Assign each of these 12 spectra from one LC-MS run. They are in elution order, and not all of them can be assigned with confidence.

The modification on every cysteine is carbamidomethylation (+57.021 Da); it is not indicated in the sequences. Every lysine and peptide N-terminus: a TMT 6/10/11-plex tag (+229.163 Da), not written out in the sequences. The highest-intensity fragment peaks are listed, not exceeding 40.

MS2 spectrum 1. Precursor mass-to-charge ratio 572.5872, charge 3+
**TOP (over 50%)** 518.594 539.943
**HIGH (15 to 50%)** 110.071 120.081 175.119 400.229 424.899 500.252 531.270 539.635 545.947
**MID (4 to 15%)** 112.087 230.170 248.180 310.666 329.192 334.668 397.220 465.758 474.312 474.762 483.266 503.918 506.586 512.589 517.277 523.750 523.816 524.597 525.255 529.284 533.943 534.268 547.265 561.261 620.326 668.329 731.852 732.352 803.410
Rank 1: TTS(ph)QSSM(ox)HMAPGR
Probability: 0.25
Other candidates: T(ph)TSQSSM(ox)HMAPGR (prob. 0.20); TTSQS(ph)SM(ox)HMAPGR (prob. 0.20); TT(ph)SQSSM(ox)HMAPGR (prob. 0.20)
The doubt is over which residue is modified.
Peak identities, taking the likeliest candidate:
mz,ion
110.07,immonium H
400.23,y4
175.12,y1
531.27,y5
329.19,y3
668.33,y6
334.67,y6^2
230.17,intact tag
112.09,immonium R-NH3
803.41,b6-H3PO4

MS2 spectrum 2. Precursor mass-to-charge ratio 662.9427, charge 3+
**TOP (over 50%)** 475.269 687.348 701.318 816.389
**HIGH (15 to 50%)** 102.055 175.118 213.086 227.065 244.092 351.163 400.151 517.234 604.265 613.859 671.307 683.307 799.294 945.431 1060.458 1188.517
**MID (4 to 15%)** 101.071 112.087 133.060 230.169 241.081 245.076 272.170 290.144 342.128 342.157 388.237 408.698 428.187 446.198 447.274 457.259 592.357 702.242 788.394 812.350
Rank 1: GTSPDEEDQPSASS(ph)DR
Probability: 0.80
Other candidates: GTSPDEEDQPSAS(ph)SDR (prob. 0.15)
The doubt is over which residue is modified.
Peak identities, taking the likeliest candidate:
mz,ion
701.32,y7-H3PO4
475.27,b3
687.35,b5
816.39,b6
102.06,immonium E
1060.46,b8
175.12,y1
604.27,y6-H3PO4
799.29,y7
351.16,y7-H3PO4^2
945.43,b7
400.15,y7^2
213.09,internal-PD
1188.52,b9
517.23,y5-H3PO4
244.09,internal-DQ
227.07,internal-DE-H2O
446.20,y4-H3PO4
342.13,internal-PDE
290.14,y2
457.26,b3-H2O
388.24,b2
788.39,a6
101.07,immonium Q
230.17,intact tag
112.09,immonium R-NH3
702.24,y6
447.27,a3
245.08,internal-DE

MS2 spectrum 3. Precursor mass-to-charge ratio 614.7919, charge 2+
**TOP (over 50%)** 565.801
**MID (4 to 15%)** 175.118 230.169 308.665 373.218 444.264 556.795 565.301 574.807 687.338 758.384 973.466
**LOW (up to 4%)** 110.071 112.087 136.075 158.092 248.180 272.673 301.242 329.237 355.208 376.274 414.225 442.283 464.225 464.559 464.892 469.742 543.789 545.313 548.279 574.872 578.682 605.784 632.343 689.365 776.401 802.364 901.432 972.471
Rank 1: VDTSGS(ph)PTR
Probability: 0.98
Cleavages seen: 7 of 8
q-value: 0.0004
Order not shown by the fragments: P7-T8
Peak identities:
mz,ion
565.80,precursor-H3PO4^2
373.22,y3
175.12,y1
758.38,b6-H3PO4
230.17,intact tag
444.26,b2
687.34,y7-H3PO4
112.09,immonium R-NH3
605.78,precursor-H2O^2
802.36,y8-H3PO4
301.24,a1
329.24,b1
632.34,b4
158.09,y1-NH3
689.37,b5
355.21,y3-H2O
545.31,b3

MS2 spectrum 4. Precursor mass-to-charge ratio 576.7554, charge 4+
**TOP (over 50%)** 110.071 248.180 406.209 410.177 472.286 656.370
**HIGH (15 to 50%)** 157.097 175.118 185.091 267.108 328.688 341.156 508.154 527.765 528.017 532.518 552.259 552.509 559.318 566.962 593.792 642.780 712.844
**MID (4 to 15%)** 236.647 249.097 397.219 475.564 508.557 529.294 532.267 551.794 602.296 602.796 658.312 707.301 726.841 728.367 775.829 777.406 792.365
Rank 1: SRDS(ph)PT(ph)PHDEHPSPLSR
Probability: 0.45
Other candidates: S(ph)RDS(ph)PTPHDEHPSPLSR (prob. 0.25); S(ph)RDSPT(ph)PHDEHPSPLSR (prob. 0.20)
The doubt is over which residue is modified.
Peak identities, taking the likeliest candidate:
mz,ion
656.37,y6
472.29,y4
110.07,immonium H
328.69,y6^2
559.32,y5
552.51,precursor-H3PO4^4 13C
642.78,b9-H3PO4^2
175.12,y1
552.26,precursor-H3PO4^4
707.30,b10-H3PO4^2
236.65,y4^2
775.83,b11-H3PO4^2
397.22,y7^2

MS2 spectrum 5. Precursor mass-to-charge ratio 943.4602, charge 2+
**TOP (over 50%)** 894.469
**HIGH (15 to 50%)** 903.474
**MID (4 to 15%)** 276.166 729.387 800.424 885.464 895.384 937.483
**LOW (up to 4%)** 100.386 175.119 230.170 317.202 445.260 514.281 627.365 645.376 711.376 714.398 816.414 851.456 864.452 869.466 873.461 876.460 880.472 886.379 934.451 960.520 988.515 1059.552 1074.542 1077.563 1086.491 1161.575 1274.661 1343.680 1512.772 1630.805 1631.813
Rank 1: SQS(ph)LSHHAPVQETR
Probability: 0.98
Cleavages seen: 10 of 13
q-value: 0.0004
Order not shown by the fragments: P9-E12
Peak identities:
mz,ion
894.47,precursor-H3PO4^2
729.39,y6
276.17,y2
800.42,y7
937.48,y8
514.28,b3-H3PO4
1059.55,b8-H3PO4
445.26,b2
175.12,y1
230.17,intact tag
1161.58,y10
1074.54,y9
627.37,b4-H3PO4
851.46,b6-H3PO4
988.52,b7-H3PO4
1343.68,y12-H3PO4
1274.66,y11
317.20,b1
714.40,b5-H3PO4
934.45,precursor-H2O^2
1512.77,b12-H3PO4
711.38,y6-H2O
1086.49,b7

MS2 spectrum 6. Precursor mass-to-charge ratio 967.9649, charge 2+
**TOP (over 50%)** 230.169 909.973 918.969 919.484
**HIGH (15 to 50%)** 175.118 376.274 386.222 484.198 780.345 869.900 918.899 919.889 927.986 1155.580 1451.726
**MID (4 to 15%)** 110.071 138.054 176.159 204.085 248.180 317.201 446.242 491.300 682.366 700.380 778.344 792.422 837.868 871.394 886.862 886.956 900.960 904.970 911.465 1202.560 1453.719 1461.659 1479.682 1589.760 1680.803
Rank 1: SS(ph)PAQPEHTAEDK
Probability: 0.99
Cleavages seen: 6 of 12
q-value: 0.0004
Order not shown by the fragments: P3-Q5, P6-H8, T9-E11
Peak identities:
mz,ion
918.97,precursor-H3PO4^2
230.17,intact tag
1155.58,y8
386.22,b2-H3PO4
376.27,y1
780.35,b5
1451.73,y11
484.20,b2
911.47,y6-H2O
792.42,y5
110.07,immonium H
682.37,b5-H3PO4
491.30,y2
317.20,b1

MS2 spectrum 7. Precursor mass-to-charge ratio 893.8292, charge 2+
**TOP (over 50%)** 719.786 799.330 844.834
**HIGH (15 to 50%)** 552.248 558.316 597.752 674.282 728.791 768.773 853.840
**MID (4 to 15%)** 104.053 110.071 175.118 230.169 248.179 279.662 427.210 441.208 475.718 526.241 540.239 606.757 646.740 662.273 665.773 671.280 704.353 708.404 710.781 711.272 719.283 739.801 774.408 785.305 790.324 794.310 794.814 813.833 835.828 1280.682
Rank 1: GRDYCS(ph)EDEDMT
Probability: 0.99
Cleavages seen: 4 of 11
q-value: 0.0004
Order not shown by the fragments: G1-D3, Y4-D8, M11-T12
Peak identities:
mz,ion
719.79,b10-H3PO4^2
844.83,precursor-H3PO4^2
597.75,b8-H3PO4^2
768.77,b10^2
558.32,b3
785.31,b11-H3PO4^2
540.24,b7-H3PO4^2
475.72,b6-H3PO4^2
230.17,intact tag
104.05,immonium M
662.27,b9-H3PO4^2
704.35,b4-NH3
646.74,b8^2
711.27,b9^2

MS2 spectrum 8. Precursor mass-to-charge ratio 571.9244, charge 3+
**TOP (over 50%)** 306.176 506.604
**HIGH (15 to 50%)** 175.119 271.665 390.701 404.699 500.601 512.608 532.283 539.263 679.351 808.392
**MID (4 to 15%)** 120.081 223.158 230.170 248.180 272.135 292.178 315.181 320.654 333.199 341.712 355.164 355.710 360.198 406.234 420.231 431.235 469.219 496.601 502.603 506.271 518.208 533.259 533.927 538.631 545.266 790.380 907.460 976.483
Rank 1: RSS(ph)S(ph)VEFTAANR
Probability: 0.80
Other candidates: RS(ph)SS(ph)VEFTAANR (prob. 0.15)
The doubt is over which residue is modified.
Peak identities, taking the likeliest candidate:
mz,ion
271.67,b3-H3PO4^2
679.35,y6
808.39,y7
175.12,y1
532.28,y5
404.70,y7^2
539.26,precursor-H3PO4^3
431.24,y4
120.08,immonium F
976.48,y9-H3PO4
907.46,y8
355.16,b4-H3PO4^2
518.21,b6^2
790.38,y7-H2O
320.65,b3^2
360.20,y3
272.14,y2-NH3
469.22,b6-H3PO4^2
230.17,intact tag

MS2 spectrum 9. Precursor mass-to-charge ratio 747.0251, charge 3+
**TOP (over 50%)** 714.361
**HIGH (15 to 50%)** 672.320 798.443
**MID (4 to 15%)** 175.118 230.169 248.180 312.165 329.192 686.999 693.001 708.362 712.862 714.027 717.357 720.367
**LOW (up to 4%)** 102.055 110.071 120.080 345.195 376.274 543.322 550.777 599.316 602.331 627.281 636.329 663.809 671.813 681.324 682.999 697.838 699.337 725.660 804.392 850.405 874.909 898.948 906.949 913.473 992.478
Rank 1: DSGLDSAS(ph)RQDPSATLPGR
Probability: 0.95
Cleavages seen: 10 of 18
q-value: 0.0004
Order not shown by the fragments: S2-L4, A7-S8, R9-Q10, P12-A14, T15-L16, P17-G18
Peak identities:
mz,ion
714.36,precursor-H3PO4^3
672.32,b11-H3PO4^2
798.44,y8
712.86,y14-H3PO4^2
717.36,b5
329.19,y3
175.12,y1
312.17,y3-NH3
230.17,intact tag
345.20,b1
898.95,y18-H3PO4^2
906.95,b16-H3PO4^2
850.41,b15-H3PO4^2
602.33,b4
550.78,b9-H3PO4^2
913.47,y9
599.32,y11^2
543.32,y5
804.39,b6

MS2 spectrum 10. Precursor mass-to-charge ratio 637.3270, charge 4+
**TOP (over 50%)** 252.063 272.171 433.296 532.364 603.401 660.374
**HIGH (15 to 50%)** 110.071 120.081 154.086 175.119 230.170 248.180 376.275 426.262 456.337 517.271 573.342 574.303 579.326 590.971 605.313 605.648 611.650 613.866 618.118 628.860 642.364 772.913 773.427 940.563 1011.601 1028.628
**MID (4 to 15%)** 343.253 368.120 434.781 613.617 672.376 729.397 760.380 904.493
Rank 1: LTESPFSNSVSSDLKGS(ph)PR
Probability: 0.95
Cleavages seen: 6 of 18
Order not shown by the fragments: T2-E3, P5-F6, S7-S17
Peak identities:
mz,ion
660.37,b4
272.17,y2
579.33,y9-H3PO4^2
230.17,intact tag
120.08,immonium F
642.36,b4-H2O
573.34,b3
628.86,y10-H3PO4^2
772.91,y13-H3PO4^2
175.12,y1
343.25,b1
904.49,b6
434.78,y6-H3PO4^2
729.40,y12-H3PO4^2
672.38,y11-H3PO4^2

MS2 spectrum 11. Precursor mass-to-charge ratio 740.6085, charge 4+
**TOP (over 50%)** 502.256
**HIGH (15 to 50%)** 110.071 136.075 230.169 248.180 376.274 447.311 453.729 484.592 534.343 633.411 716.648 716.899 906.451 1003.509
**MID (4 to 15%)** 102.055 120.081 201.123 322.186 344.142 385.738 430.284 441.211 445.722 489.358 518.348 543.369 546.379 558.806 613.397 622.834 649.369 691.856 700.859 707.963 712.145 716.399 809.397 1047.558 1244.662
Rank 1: MGFTSHLLQSS(ph)PPYTPPCDGTK
Probability: 0.70
Other candidates: MGFTSHLLQS(ph)SPPYTPPCDGTK (prob. 0.15)
The doubt is over which residue is modified.
Peak identities, taking the likeliest candidate:
mz,ion
110.07,immonium H
376.27,y1
230.17,intact tag
906.45,y6
534.34,y3
453.73,y6^2
136.08,immonium Y
445.72,b6^2
649.37,y4
622.83,b9^2
120.08,immonium F
809.40,y5
558.81,b8^2
1244.66,b9
700.86,b11-H3PO4^2

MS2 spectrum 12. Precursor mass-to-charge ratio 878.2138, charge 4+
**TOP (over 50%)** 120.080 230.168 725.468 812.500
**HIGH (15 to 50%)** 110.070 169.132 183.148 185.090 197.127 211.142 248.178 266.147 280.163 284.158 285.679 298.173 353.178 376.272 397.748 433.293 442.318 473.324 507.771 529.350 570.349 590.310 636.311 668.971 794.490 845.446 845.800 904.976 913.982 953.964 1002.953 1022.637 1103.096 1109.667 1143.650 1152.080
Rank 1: VISPVSPISPVSLPPS(ph)PTRSEIFY(ph)HGK
Probability: 0.30
Other candidates: VISPVSPISPVSLPPS(ph)PTRS(ph)EIFYHGK (prob. 0.20); VISPVSPISPVSLPPSPTRS(ph)EIFY(ph)HGK (prob. 0.15); VISPVSPISPVSLPPS(ph)PT(ph)RSEIFYHGK (prob. 0.05)
The doubt is over which residue is modified.
Peak identities, taking the likeliest candidate:
mz,ion
812.50,b6
120.08,immonium F
230.17,intact tag
725.47,b5
376.27,y1
266.15,internal-SPV-H2O
529.35,b3
298.17,internal-ISP
433.29,y2
1109.67,b9
953.96,y14-H3PO4^2
794.49,b6-H2O
169.13,internal-PV-CO
183.15,internal-PI-CO
284.16,internal-SPV
1002.95,y14^2
1022.64,b8
570.35,y3
280.16,internal-ISP-H2O
285.68,y3^2
185.09,internal-SP
110.07,immonium H
442.32,b2
197.13,internal-PV
1152.08,y18-H3PO4^2
211.14,internal-PI
668.97,y14^3

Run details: Source species: Danio rerio. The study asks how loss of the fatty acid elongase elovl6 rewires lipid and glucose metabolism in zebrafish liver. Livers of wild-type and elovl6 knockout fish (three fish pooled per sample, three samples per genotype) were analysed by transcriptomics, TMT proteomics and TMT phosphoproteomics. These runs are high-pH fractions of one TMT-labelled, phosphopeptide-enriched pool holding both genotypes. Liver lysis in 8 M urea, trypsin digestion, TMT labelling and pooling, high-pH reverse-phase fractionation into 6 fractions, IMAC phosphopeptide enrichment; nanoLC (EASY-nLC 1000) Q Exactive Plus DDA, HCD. enzyme=trypsin. MS/MS on Q Exactive Plus, fragmentation by HCD.